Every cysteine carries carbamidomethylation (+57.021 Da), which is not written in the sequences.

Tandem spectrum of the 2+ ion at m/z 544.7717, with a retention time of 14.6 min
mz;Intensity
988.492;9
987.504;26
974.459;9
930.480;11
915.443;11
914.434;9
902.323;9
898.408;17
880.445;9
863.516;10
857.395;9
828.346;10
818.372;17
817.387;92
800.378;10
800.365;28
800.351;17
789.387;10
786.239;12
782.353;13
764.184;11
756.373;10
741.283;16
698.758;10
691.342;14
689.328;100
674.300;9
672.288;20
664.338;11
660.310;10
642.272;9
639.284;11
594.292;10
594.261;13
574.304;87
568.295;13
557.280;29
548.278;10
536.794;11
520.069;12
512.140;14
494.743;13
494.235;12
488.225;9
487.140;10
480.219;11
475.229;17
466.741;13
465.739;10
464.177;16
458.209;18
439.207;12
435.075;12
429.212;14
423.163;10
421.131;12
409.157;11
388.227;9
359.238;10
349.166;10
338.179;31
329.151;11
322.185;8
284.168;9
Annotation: 338.179 (y2), 475.229 (y3), 574.304 (y4), 689.328 (y5), 817.387 (y6), 930.480 (y7), 465.739 (y7^2+), 987.504 (y8), 914.434 (b8), 458.209 (y3-17), 557.280 (y4-17), 800.365 (y6-17), 480.219 (internal-QDVH)
ID: TGLQDVHYR [very strong]
Mods: none; Elemental formula: C47H73N15O15; Error: -11.2 ppm; Matched intensity: 44%; Cleavages seen: 8 of 8; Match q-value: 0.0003; Precursor neutral mass: 1087.529 Da; Specificity: one end was not made by the enzyme; Residues whose order the peaks leave open: none

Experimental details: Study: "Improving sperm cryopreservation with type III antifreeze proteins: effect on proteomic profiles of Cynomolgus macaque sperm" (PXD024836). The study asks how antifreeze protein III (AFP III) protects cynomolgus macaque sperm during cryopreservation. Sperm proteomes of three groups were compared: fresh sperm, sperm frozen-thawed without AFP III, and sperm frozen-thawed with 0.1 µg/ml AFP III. Experimental condition: organism: Macaca fascicularis; material: sperm. Cleaved with trypsin. Instrument | timsTOF Pro.